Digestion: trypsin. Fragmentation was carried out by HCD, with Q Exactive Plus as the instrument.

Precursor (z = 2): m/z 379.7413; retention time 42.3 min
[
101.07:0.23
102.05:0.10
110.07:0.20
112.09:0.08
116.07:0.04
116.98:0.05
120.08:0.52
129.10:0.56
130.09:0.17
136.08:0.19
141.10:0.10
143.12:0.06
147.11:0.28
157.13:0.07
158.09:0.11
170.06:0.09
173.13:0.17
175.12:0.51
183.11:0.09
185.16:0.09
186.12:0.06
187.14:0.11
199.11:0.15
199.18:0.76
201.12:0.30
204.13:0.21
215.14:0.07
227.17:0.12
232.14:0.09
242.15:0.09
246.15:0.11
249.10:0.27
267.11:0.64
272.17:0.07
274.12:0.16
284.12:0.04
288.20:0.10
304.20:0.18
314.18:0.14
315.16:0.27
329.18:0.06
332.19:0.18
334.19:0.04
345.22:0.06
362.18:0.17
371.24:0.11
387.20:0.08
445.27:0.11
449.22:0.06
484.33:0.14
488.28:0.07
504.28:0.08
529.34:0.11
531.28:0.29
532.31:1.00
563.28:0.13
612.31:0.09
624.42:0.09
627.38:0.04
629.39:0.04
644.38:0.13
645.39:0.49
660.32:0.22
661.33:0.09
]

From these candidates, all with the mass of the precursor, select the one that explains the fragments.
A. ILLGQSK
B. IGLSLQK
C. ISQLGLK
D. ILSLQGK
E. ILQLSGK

Which one? D, ILSLQGK. b and y ions matched in the spectrum: 4 for A, 2 for B, 4 for C, 7 for D and 5 for E.

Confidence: high
Matched peaks: 532.31 y5, 199.18 a2, 129.10 y1-H2O, 645.39 y6, 147.11 y1, 315.16 y3-NH3, 101.07 Q immonium, 204.13 y2, 332.19 y3, 130.09 y1-NH3, 314.18 y3-H2O, 227.17 b2, 445.27 y4, 329.18 int(SLQ), 186.12 y2-H2O, 627.38 y6-H2O